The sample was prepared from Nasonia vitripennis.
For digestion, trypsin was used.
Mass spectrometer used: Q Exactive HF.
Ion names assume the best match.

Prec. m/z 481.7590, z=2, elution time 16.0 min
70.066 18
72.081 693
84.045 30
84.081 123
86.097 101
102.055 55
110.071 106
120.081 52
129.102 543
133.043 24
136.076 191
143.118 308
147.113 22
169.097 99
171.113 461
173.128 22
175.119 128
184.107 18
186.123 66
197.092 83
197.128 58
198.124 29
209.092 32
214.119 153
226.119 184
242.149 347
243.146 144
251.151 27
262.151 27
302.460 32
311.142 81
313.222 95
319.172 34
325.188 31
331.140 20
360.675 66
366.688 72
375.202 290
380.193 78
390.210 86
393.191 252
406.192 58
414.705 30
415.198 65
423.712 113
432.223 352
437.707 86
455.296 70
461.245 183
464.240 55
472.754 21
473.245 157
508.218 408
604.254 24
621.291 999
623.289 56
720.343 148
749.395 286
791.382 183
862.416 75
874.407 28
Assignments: 72.081 is immonium V, 84.081 is immonium K-NH3, 86.097 is immonium L/I, 175.119 is y1+, 186.123 is a2+, 197.092 is b2-NH3+, 214.119 is b2+, 243.146 is int. NK, 262.151 is y2+, 325.188 is b3-NH3+, 366.688 is y6-NH3++, 375.202 is y6++, 393.191 is y3+, 423.712 is y7-NH3++, 432.223 is y7++, 455.296 is b4+, 472.754 is p-H2O++, 473.245 is p-NH3++, 508.218 is y4+, 749.395 is y6+
Best match: VNKLDMSR
Estimated confidence: 99%
Elemental formula: C39H71N13O13S; Monoisotopic mass: 961.5015 Da; Precursor mass error: +2.0 ppm; Share of listed intensity explained: 41%; Cleavages seen: 6 of 7; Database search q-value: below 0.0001; Species: Nasonia vitripennis; Measured neutral mass: 961.503 Da; Order not shown by the fragments: K3-L4
Probable co-eluting peptide: VAAVC[Carbamidomethyl]AAGSR [z=2] - 171.113 is b2+, 242.149 is b3+, 319.172 is y3+, 390.210 is y4+, 461.245 is y5+, 720.343 is y7+, 791.382 is y8+, 862.416 is y9+